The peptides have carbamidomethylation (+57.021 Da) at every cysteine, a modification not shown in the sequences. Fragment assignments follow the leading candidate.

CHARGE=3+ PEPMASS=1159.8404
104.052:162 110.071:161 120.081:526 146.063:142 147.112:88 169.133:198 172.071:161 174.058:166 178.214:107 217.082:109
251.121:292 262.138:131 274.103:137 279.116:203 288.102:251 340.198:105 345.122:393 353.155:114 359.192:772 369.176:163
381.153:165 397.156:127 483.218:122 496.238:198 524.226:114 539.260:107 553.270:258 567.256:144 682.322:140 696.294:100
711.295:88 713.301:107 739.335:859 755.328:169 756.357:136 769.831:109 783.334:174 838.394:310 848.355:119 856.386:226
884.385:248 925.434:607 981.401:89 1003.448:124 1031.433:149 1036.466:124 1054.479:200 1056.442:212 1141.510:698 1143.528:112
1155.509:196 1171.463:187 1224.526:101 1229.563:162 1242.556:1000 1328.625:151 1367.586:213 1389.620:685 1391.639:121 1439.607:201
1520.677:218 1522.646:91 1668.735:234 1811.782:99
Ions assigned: 104.052 imm. M, 110.071 imm. H, 120.081 imm. F, 146.063 a1, 147.112 y1, 172.071 internal NG, 174.058 b1, 217.082 internal SE, 251.121 internal FM-CO, 262.138 y2, 274.103 internal SEG, 279.116 internal FM, 288.102 b2, 345.122 b3, 359.192 y3, 369.176 internal GPVD, 381.153 internal GEGH, 553.270 y5, 711.295 b13-NH3++, 739.335 y7, 925.434 y9, 1036.466 y10-H2O, 1054.479 y10, 1141.510 y11, 1242.556 y12, 1389.620 y13, 1520.677 y14
Assignment: [Acetyl]-MNGPVDGLCDHSLSEGVFMFTSESVGEGHPDK
How sure: very high, 99%
Could also be: -
Mods: acetylation on the N-terminus; Precursor mass error: +1.0 ppm; Matched intensity: 61%; Bond coverage: 14 of 31; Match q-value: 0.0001; Observed mass: 3476.499 Da; Order not shown by the fragments: P4-F18, S24-V25, G26-E27, G28-H29

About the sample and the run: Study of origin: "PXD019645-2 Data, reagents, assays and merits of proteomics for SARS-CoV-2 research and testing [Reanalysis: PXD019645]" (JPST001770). The proteins had been digested by trypsin. The experiment used Orbitrap Fusion Lumos as its mass spectrometer.